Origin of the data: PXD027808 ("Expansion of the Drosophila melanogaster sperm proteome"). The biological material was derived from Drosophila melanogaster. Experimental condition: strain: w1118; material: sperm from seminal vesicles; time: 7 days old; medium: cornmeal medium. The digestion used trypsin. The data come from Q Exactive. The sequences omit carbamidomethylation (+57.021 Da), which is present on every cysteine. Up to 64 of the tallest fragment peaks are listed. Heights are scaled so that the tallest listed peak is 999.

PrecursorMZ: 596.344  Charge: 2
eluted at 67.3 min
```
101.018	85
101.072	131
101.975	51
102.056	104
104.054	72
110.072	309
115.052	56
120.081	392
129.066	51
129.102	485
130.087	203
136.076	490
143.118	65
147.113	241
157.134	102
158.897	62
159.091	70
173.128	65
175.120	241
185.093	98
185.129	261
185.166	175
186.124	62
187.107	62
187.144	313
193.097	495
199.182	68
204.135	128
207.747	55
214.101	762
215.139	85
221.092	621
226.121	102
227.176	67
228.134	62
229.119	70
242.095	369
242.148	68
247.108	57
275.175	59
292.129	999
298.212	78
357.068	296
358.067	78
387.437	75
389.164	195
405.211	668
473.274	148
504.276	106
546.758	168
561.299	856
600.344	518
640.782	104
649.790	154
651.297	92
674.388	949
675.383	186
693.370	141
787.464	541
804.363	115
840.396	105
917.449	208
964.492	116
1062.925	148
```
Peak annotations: y1 = 147.113 | y2 = 204.135 | y6 = 504.276 | y7 = 561.299 | y8 = 674.388 | b2 = 221.092 | b3 = 292.129 | b4 = 405.211 | b8 = 787.464 | y1-H2O = 129.102 | y1-NH3 = 130.087 | y2-H2O = 186.124 | y2-NH3 = 187.107 | a2 = 193.097 | internal GG = 115.052 | internal AL-CO = 157.134 | internal AL = 185.129 | internal LL-CO = 199.182 | internal LL = 227.176 | internal ALL = 298.212 | imm. Y = 136.076
Interpretation: GYALLIGVGGSGK, fairly confident, 90%
PTMs: none | Chemical formula: C54H90N14O16 | Intensity explained: 52% | Backbone bonds with an ion: 9 of 12 | Protein match: Male fertility factor kl5 (kl-5, Q5LJN5) | Residues: 2891-2903 | Taxon: Drosophila melanogaster